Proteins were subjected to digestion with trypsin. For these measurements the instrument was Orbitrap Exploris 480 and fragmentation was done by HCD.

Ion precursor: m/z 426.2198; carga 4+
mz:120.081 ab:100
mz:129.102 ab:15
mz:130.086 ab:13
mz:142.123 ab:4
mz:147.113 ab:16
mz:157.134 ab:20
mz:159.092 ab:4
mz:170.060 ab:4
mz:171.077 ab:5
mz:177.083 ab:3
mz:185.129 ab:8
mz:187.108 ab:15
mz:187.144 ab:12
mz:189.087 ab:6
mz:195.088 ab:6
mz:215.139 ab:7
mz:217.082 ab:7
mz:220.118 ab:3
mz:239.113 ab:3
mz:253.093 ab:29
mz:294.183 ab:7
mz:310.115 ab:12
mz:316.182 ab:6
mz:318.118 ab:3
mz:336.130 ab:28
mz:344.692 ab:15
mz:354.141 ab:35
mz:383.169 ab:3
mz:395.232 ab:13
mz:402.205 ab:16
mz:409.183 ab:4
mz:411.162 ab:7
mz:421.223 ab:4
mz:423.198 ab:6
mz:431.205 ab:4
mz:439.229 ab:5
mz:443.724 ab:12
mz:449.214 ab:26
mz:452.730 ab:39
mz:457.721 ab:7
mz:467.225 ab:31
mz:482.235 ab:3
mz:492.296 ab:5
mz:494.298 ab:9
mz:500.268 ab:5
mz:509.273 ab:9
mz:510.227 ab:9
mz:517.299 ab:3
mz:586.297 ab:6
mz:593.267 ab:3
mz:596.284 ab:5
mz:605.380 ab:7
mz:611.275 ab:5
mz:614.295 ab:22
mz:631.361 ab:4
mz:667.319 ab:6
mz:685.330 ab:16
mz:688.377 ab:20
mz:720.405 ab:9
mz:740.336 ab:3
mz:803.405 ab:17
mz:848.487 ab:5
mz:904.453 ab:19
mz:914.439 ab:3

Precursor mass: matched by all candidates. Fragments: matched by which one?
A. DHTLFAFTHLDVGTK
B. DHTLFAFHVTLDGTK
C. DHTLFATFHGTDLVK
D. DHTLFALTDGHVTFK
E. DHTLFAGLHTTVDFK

Candidate D.

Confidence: 0.99
Annotation: 120.081 -> imm. F, 129.102 -> y1-H2O, 130.086 -> y1-NH3, 147.113 -> y1, 157.134 -> int(AL-CO), 185.129 -> int(AL), 187.144 -> int(TL-CO), 189.087 -> int(TD-CO), 195.088 -> int(GH), 215.139 -> int(TL), 217.082 -> int(TD), 239.113 -> int(HT), 253.093 -> b2, 294.183 -> y2, 310.115 -> int(DGH), 316.182 -> y5 2+, 336.130 -> b3-H2O, 344.692 -> y6 2+, 354.141 -> b3, 395.232 -> y3, 402.205 -> y7 2+, 409.183 -> int(DGHV), 411.162 -> int(TDGH), 439.229 -> a4, 443.724 -> y8-H2O 2+, 449.214 -> b4-H2O, 452.730 -> y8 2+, 467.225 -> b4, 494.298 -> y4, 500.268 -> y9-H2O 2+, 509.273 -> y9 2+, 586.297 -> a5, 596.284 -> b5-H2O, 614.295 -> b5, 631.361 -> y5, 667.319 -> b6-H2O, 685.330 -> b6, 688.377 -> y6, 803.405 -> y7, 904.453 -> y8